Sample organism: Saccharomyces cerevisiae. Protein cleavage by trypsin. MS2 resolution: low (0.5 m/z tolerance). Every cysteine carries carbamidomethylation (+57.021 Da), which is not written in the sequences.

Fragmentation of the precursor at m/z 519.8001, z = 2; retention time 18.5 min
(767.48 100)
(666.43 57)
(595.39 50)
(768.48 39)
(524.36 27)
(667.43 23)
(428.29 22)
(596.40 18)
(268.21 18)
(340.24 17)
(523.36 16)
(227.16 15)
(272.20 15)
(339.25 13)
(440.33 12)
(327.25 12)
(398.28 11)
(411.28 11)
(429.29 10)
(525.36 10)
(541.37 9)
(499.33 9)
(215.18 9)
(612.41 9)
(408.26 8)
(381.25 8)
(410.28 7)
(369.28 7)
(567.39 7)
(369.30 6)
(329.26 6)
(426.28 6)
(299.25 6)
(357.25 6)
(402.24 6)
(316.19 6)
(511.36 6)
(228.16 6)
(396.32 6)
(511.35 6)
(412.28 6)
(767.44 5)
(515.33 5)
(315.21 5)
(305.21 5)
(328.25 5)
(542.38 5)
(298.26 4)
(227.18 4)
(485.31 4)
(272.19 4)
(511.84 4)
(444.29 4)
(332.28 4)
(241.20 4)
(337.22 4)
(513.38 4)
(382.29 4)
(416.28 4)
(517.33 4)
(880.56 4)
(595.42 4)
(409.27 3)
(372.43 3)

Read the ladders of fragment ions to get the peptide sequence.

With m/z 519.8001 and charge 2+, the precursor has a neutral mass of 1037.586 Da.

The y series goes from the C-terminus, and its starting value is water plus a proton (19.018):
y2 227.16: +208.14 = possibly A + H (order not shown)
y3 340.24: +113.08 = L/I
y4 411.28: +71.04 = A
y5 524.36: +113.08 = L/I
y6 595.39: +71.03 = A
y7 666.43: +71.04 = A
y8 767.48: +101.05 = T
y9 880.56: +113.08 = L/I
MH+ minus the last y ion: 158.03 = possibly A + S, or G + T (order not shown)

For the b series, read from the N-terminus and start from a proton (1.007):
b? 272.20: +271.19 = possibly D + R (order not shown)
b? 444.29: +172.09 = possibly A + T, or D + G (order not shown)
b? 515.33: +71.04 = A

Reading, N- to C-terminus: <gap 158.03>LTAALAL<gap 208.14> (unresolved stretches are given as masses). Read L as L or I.

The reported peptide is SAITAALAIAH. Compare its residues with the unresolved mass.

- SA: calculated 158.069, observed 158.03
- AH: calculated 208.096, observed 208.14
Whole peptide: calculated 1037.587 Da, measured 1037.586.

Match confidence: 99%
Peak identities:
ion	m/z
y2+	227.16
b3+	272.20
y6++	298.26
y3+	340.24
y4+	411.28
a5+	416.28
b5-H2O+	426.28
b5+	444.29
b6+	515.33
y5+	524.36
y5+ isotope	525.36
y6+	595.39
y7+	666.43
y7+ isotope	667.43
y8+	767.48
y8+ isotope	768.48
y9+	880.56